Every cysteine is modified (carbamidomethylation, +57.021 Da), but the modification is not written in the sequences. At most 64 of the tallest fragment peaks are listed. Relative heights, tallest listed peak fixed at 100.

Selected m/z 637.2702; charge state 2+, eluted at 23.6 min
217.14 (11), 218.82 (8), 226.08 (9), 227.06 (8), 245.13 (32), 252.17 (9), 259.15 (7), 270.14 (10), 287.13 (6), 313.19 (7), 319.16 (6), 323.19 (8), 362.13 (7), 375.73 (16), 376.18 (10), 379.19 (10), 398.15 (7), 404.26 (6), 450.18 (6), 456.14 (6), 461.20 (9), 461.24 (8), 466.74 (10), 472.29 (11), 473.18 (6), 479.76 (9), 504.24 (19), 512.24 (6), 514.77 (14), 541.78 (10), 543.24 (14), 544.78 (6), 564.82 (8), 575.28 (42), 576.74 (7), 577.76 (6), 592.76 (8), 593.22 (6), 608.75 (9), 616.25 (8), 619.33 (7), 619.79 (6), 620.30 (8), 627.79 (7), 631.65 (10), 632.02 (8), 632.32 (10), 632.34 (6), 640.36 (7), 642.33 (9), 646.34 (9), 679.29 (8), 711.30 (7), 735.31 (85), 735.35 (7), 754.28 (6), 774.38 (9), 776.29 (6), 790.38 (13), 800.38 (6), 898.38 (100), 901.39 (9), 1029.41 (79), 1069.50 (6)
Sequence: MLMYCAANDGK
Match confidence: firm, 99%
Mods: only the fixed ones
Formula: C52H84N14O17S3
Monoisotopic mass: 1272.5301 Da
Mass error: -3.3 ppm
Intensity explained: 46%
Backbone bonds with an ion: 6 of 10
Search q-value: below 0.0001
Measured neutral mass: 1272.526 Da
Order not fixed by the main ion series: M1-L2, A7-N8, D9-K11
Annotated peaks:
217.14 a2
245.13 b2
319.16 y3
376.18 b3
504.24 y5
575.28 y6
735.31 y7
898.38 y8
1029.41 y9

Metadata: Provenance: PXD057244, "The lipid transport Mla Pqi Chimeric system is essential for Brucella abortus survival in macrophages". Sample source (organism): Brucella abortus. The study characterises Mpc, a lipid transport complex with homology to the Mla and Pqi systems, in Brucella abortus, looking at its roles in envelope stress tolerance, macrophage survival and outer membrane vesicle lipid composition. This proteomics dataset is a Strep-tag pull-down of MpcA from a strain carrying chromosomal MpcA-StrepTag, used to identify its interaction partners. The sample: material: cell lysate; extract: Strep-tag affinity pull-down of MpcA (MagStrep XT beads). The protein sample was treated with trypsin for digestion. The mass spectrometer used for acquisition was timsTOF Pro.